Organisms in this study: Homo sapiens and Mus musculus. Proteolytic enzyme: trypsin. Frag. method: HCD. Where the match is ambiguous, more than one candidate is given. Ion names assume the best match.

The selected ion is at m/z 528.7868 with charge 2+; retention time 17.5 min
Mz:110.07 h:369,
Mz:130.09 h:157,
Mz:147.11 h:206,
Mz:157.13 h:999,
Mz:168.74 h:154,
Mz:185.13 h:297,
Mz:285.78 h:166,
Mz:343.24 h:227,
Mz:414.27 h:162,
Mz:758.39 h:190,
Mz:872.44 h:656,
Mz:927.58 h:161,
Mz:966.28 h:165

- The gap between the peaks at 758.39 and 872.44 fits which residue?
  Between the peaks lies a gap of 114.05, matching asparagine (N), for which the residue mass is 114.04.

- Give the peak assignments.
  {"157.13": "a2", "872.44": "y8", "185.13": "b2", "343.24": "y3", "147.11": "y1", "758.39": "y7", "414.27": "y4", "130.09": "y1-NH3"}

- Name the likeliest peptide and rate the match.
  1) AINSQEAPVK: firm

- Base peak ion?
  The peak at m/z 157.13 is assigned to a2, which represents the first 2 residues (AI), charge 1+, minus CO.

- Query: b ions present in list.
  b2.